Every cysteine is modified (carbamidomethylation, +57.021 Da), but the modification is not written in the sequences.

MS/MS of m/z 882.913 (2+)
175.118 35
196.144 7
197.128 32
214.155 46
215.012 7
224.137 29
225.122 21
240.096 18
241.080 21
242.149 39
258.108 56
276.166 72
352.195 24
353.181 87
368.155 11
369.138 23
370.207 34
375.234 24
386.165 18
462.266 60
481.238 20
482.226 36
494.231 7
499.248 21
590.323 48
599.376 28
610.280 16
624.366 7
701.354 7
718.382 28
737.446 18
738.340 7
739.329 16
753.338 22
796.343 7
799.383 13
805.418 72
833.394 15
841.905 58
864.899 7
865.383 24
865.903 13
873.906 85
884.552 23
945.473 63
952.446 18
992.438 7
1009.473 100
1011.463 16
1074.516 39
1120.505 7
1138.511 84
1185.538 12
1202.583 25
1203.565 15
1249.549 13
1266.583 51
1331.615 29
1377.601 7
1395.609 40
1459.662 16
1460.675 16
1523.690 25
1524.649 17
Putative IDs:
1. QLQEQEGM[Oxidation]SQQSVTR (prob. 0.99)
Elemental formula: C69H117N23O29S | Monoisotopic mass: 1763.8108 Da | Share of listed intensity explained: 76% | Order not shown by the fragments: Q1-L2
What each peak is:
| m/z | ion |
|---|---|
| 175.118 | y_1+ |
| 214.155 | a_2+ |
| 224.137 | b_2-H2O+ |
| 225.122 | b_2-NH3+ |
| 240.096 | QE-H2O internal |
| 242.149 | b_2+ |
| 258.108 | QE internal |
| 276.166 | y_2+ |
| 352.195 | b_3-H2O+ |
| 353.181 | b_3-NH3+ |
| 368.155 | QEQ-H2O internal |
| 370.207 | b_3+ |
| 375.234 | y_3+ |
| 386.165 | QEQ internal |
| 462.266 | y_4+ |
| 481.238 | b_4-H2O+ |
| 482.226 | b_4-NH3+ |
| 499.248 | b_4+ |
| 590.323 | y_5+ |
| 610.280 | b_5-NH3+ |
| 701.354 | y_6-NH3+ |
| 718.382 | y_6+ |
| 738.340 | b_6-H2O+ |
| 739.329 | b_6-NH3+ |
| 753.338 | y_13-H2O++ |
| 796.343 | b_7-NH3+ |
| 805.418 | y_7+ |
| 873.906 | prec-H2O++ |
| 945.473 | y_9-CH4SO+ |
| 952.446 | y_8+ |
| 992.438 | y_9-NH3+ |
| 1009.473 | y_9+ |
| 1074.516 | y_10-CH4SO+ |
| 1120.505 | y_10-H2O+ |
| 1138.511 | y_10+ |
| 1249.549 | y_11-NH3+ |
| 1266.583 | y_11+ |
| 1331.615 | y_12-CH4SO+ |
| 1377.601 | y_12-H2O+ |
| 1395.609 | y_12+ |

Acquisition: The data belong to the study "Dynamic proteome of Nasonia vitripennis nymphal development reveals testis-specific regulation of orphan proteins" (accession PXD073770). organism=Nasonia vitripennis. Peptides were generated by digestion with trypsin. MS instrument: Q Exactive HF.